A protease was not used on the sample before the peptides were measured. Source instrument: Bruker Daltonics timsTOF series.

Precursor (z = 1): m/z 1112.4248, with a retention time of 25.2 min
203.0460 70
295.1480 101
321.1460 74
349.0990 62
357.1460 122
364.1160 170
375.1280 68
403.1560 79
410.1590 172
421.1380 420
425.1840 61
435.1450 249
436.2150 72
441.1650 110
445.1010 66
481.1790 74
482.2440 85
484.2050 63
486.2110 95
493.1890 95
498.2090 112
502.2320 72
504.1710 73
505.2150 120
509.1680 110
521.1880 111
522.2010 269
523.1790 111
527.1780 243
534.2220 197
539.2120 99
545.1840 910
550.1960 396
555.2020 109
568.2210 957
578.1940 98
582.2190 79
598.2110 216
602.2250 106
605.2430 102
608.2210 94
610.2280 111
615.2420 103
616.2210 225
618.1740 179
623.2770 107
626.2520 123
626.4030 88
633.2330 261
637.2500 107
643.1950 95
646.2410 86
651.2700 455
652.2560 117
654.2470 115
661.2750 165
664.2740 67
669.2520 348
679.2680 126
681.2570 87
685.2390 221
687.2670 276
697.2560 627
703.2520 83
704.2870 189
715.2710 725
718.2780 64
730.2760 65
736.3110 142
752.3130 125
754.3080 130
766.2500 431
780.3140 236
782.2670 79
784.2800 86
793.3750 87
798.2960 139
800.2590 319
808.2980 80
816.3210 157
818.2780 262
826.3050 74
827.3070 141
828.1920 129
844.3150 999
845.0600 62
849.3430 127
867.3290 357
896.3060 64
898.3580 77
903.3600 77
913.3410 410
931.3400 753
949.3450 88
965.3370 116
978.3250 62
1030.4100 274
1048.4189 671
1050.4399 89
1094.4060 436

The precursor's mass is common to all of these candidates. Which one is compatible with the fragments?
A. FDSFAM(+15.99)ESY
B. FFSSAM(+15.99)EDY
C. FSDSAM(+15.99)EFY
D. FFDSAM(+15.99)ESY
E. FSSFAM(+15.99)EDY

Best fit: D

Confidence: 99%
Explained peaks:
295.1480	b2+
364.1160	M(+15.99)ES internal
410.1590	b3+
421.1380	DSAM(+15.99) internal
435.1450	SAM(+15.99)E internal
527.1780	y4-H2O+
545.1840	y4+
568.2210	b5+
598.2110	y5-H2O+
616.2210	y5+
651.2700	b6-CH4SO+
685.2390	y6-H2O+
687.2670	a6+
697.2560	b6-H2O+
703.2520	y6+
715.2710	b6+
780.3140	b7-CH4SO+
800.2590	y7-H2O+
816.3210	a7+
818.2780	y7+
826.3050	b7-H2O+
844.3150	b7+
913.3410	b8-H2O+
931.3400	b8+
965.3370	y8+
1048.4189	precursor-CH4SO+
1094.4060	precursor-H2O+